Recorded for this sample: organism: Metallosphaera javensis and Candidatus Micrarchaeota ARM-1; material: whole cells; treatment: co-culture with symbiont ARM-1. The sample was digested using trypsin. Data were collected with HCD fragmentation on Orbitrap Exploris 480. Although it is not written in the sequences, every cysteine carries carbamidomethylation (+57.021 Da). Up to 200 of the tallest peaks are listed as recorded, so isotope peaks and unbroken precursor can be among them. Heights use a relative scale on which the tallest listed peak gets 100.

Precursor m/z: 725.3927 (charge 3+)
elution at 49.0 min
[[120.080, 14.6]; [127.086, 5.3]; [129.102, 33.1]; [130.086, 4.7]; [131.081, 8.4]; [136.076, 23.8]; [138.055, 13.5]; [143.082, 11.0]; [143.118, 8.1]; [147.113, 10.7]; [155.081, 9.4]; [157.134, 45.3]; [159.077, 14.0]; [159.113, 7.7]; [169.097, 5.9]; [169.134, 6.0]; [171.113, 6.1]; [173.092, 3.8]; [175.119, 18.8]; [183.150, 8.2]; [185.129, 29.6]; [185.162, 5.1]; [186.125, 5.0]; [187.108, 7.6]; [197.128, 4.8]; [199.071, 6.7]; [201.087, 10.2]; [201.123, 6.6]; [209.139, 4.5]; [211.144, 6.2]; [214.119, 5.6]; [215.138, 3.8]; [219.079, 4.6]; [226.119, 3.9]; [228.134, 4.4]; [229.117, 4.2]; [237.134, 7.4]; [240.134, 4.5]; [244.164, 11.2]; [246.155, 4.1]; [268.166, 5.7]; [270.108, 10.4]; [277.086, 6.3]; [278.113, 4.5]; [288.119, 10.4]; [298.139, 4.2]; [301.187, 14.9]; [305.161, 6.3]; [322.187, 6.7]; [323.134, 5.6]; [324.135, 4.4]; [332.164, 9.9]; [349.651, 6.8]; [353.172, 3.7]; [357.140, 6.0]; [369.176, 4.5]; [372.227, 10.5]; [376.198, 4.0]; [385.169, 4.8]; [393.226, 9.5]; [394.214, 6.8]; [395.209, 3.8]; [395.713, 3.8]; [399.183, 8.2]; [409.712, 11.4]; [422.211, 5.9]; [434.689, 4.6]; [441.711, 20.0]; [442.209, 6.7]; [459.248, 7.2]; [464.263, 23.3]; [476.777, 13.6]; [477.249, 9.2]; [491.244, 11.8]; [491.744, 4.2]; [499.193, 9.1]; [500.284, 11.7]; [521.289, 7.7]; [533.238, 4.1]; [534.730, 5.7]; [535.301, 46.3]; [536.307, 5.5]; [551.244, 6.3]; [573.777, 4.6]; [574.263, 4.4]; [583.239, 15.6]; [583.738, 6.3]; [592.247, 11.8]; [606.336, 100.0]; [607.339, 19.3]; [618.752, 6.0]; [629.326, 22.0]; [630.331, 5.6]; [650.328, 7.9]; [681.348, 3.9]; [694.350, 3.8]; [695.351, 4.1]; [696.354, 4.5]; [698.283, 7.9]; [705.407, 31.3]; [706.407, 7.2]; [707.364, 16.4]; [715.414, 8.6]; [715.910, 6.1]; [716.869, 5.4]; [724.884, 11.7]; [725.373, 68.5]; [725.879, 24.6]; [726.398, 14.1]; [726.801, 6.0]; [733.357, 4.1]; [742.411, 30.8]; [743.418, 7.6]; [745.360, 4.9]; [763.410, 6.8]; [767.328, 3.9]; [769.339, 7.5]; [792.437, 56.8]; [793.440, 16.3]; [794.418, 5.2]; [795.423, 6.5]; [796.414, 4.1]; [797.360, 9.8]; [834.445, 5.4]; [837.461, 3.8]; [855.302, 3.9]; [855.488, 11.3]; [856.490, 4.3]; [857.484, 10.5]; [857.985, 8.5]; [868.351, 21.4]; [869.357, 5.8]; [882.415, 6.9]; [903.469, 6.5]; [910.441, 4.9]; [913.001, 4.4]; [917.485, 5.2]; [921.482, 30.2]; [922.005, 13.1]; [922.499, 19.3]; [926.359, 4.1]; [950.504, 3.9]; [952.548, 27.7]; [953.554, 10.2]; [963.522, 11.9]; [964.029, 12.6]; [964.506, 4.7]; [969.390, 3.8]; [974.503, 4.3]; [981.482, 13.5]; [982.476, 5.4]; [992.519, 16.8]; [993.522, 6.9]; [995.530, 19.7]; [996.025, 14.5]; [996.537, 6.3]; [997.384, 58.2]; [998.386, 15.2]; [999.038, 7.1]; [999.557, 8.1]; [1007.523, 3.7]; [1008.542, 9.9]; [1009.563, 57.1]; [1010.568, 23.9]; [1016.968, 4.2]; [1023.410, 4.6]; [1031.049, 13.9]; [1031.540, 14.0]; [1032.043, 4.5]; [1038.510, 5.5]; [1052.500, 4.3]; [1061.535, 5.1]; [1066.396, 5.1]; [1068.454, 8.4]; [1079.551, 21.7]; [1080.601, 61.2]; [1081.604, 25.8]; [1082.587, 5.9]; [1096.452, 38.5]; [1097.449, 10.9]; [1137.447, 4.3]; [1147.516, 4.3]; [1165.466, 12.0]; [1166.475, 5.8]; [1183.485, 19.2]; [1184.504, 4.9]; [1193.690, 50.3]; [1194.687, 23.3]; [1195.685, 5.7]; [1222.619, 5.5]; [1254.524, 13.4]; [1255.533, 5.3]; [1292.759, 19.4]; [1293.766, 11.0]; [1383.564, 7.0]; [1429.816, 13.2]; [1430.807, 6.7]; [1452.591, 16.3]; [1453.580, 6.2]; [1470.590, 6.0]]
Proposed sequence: LAM(ox)EGQVHVIAGPLLEQAGPK (confidence 0.99)
Mods: oxidation on M3
Error: -0.1 ppm
Backbone bonds with an ion: 18 of 20
Neutral mass: 2173.156 Da
Residues whose order the peaks leave open: G5-V7
Fragment ions: y11+ = 1080.601, y10+ = 1009.563, y12+ = 1193.690, a2+ = 157.134, y1-H2O+ = 129.102, y7+ = 742.411, b2+ = 185.129, y9+ = 952.548, y11+ isotope = 1081.604, y10+ isotope = 1010.568, internal QVHV = 464.263, y12+ isotope = 1194.687, y6+ = 629.326, b8++ = 441.711, y19++ = 995.530, y13+ = 1292.759, y18++ isotope = 922.499, y3+ = 301.187, y19++ isotope = 996.025, y20++ = 1031.049, y9++ = 476.777, b9+ = 981.482, y14+ = 1429.816, y18++ = 922.005, y19-CH4SO++ isotope = 964.029, y19-CH4SO++ = 963.522, b9++ = 491.244, y5+ = 500.284, y8+ = 855.488, y2+ = 244.164, y13+ isotope = 1293.766, y1+ = 147.113, y4+ = 372.227, y17++ = 857.484, y9+ isotope = 953.554, b3+ = 332.164, y14++ = 715.414, y17++ isotope = 857.985, y7+ isotope = 743.418, y20-CH4SO++ = 999.038, b8+ = 882.415, b8++ isotope = 442.209, y14+ isotope = 1430.807, y14++ isotope = 715.910, b3-CH4SO+ = 268.166, y12+ 2nd isotope = 1195.685, y6+ isotope = 630.331, b12+ = 1222.619, b9-CH4SO+ = 917.485, b7+ = 745.360, y1-NH3+ = 130.086, y18-H2O++ = 913.001, y8+ isotope = 856.490, b9++ isotope = 491.744, internal AGP = 226.119